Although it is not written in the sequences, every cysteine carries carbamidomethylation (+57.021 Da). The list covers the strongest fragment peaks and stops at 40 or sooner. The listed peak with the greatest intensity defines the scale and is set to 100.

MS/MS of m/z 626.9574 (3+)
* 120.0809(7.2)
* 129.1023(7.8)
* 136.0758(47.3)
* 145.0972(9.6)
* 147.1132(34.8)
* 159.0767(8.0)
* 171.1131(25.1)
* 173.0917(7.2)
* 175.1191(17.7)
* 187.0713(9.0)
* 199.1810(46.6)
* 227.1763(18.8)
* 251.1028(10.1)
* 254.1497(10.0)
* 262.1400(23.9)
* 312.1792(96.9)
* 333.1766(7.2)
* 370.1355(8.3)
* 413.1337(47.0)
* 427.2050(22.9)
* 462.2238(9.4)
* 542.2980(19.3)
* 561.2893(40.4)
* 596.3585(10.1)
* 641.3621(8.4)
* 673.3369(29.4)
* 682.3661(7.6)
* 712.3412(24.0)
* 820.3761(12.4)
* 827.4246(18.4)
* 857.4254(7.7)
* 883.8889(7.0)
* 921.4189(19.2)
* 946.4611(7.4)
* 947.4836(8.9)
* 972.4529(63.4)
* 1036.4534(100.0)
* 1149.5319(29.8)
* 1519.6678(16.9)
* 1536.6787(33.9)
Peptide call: LGTADGNTIDTM[Oxidation]FVDHR
Estimated probability: 99%
Elemental formula: C78H123N23O29S
Mass error: -3.9 ppm
Matched intensity: 56%
Bond coverage: 10 of 16
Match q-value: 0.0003
Protein: Protein ABHD16A isoform X1 (LOC113499751, A0A7E5W6I0)
Species: Trichoplusia ni
Neutral mass: 1877.850 Da
What each peak is: y8 = 1036.4534 | y2 = 312.1792 | y8-CH4SO = 972.4529 | y13 = 1536.6787 | y9 = 1149.5319 | y5 = 673.3369 | b2 = 171.1131 | y3 = 427.2050 | y7 = 921.4189 | y1 = 175.1191 | y13-NH3 = 1519.6678 | y6 = 820.3761 | b3-H2O = 254.1497 | int. TA-CO = 145.0972 | int. AD = 187.0713 | int. GT = 159.0767 | y7-CH4SO = 857.4254 | imm(F) = 120.0809 | int. TA = 173.0917

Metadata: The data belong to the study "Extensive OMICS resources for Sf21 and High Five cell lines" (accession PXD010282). Species in the dataset: Spodoptera frugiperda and Trichoplusia ni. Sample conditions: strain: High Five; material: cells; extract: tryptic peptides, high pH reversed-phase prefractionated; method: MaxQuant Andromeda peak list, HCD FTMS. Enzyme used for proteolysis: trypsin. Note that fragments of known charge are reported as if singly charged.